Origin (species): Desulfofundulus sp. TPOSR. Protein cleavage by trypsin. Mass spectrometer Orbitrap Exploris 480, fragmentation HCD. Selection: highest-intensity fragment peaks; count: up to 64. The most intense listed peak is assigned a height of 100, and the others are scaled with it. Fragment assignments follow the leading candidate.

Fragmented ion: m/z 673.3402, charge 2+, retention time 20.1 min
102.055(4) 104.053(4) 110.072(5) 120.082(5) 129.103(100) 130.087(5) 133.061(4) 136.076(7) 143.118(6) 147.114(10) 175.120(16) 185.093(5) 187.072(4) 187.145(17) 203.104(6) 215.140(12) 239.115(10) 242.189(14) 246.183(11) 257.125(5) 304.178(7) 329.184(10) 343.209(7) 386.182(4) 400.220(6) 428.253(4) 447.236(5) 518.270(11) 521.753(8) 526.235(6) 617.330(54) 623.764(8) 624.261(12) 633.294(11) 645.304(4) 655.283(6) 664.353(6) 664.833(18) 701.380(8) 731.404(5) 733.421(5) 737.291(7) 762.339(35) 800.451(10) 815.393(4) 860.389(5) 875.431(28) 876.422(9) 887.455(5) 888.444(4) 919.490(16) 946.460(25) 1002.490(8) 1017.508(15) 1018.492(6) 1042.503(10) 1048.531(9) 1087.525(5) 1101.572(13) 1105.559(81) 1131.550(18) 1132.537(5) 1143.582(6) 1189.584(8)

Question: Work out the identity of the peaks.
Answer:
175.120: y1
447.236: y5
518.270: y6
633.294: y7
762.339: y8
875.431: y9
946.460: y10
1017.508: y11
1131.550: y12
215.140: b2
329.184: b3
400.220: b4
187.145: a2
664.833: precursor-NH3++
257.125: internal-NAA
102.055: imm. E

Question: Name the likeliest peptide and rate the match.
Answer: TLNAAIEDAGSAGR 0.99

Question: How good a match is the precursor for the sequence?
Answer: The m/z calculates to 673.3390, so the error is +1.8 ppm.

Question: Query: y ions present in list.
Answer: y1, y5, y6, y7, y8, y9, y10, y11 and y12.